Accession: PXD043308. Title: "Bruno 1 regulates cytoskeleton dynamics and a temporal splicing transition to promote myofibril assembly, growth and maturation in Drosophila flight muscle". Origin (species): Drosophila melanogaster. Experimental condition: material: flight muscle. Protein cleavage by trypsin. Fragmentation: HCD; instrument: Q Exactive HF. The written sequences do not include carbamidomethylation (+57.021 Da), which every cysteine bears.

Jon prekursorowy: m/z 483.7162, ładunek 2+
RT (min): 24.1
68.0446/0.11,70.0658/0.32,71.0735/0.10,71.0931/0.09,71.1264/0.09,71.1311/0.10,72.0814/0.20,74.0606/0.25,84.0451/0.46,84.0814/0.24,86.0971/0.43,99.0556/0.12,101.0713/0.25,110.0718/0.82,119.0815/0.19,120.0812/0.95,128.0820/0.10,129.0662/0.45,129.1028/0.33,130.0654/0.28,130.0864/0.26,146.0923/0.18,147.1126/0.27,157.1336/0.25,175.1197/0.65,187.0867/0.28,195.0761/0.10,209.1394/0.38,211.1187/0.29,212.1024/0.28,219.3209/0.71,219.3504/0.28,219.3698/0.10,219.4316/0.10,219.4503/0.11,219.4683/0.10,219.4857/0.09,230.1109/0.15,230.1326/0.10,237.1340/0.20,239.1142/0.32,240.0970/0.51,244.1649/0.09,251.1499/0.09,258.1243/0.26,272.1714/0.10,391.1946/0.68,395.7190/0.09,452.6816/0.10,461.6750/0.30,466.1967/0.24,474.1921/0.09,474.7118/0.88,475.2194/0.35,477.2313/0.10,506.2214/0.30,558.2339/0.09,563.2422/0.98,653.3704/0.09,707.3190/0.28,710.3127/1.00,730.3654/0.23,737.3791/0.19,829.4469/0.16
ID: QQFGDSER - 0.99
Monoisotopic mass: 965.4203 Da
Mass error: -2.5 ppm
Precursor neutral mass: 965.418 Da
Order taken from the database: S6-E7
What each peak is:
68.0446/0.11 (?),70.0658/0.32 (?),71.0735/0.10 (?),71.0931/0.09 (?),71.1264/0.09 (?),71.1311/0.10 (?),72.0814/0.20 (?),74.0606/0.25 (?),84.0451/0.46 (imm. E-H2O),84.0814/0.24 (?),86.0971/0.43 (?),99.0556/0.12 (?),101.0713/0.25 (a1+),110.0718/0.82 (?),119.0815/0.19 (?),120.0812/0.95 (imm. F),128.0820/0.10 (?),129.0662/0.45 (?),129.1028/0.33 (?),130.0654/0.28 (?),130.0864/0.26 (?),146.0923/0.18 (?),147.1126/0.27 (?),157.1336/0.25 (?),175.1197/0.65 (y1+),187.0867/0.28 (?),195.0761/0.10 (?),209.1394/0.38 (?),211.1187/0.29 (?),212.1024/0.28 (?),219.3209/0.71 (?),219.3504/0.28 (?),219.3698/0.10 (?),219.4316/0.10 (?),219.4503/0.11 (?),219.4683/0.10 (?),219.4857/0.09 (?),230.1109/0.15 (?),230.1326/0.10 (?),237.1340/0.20 (?),239.1142/0.32 (b2-H2O+),240.0970/0.51 (b2-NH3+),244.1649/0.09 (?),251.1499/0.09 (?),258.1243/0.26 (?),272.1714/0.10 (?),391.1946/0.68 (y3+),395.7190/0.09 (?),452.6816/0.10 (?),461.6750/0.30 (?),466.1967/0.24 (?),474.1921/0.09 (?),474.7118/0.88 (parent-H2O++),475.2194/0.35 (?),477.2313/0.10 (?),506.2214/0.30 (y4+),558.2339/0.09 (b5-H2O+),563.2422/0.98 (y5+),653.3704/0.09 (?),707.3190/0.28 (?),710.3127/1.00 (y6+),730.3654/0.23 (?),737.3791/0.19 (?),829.4469/0.16 (?)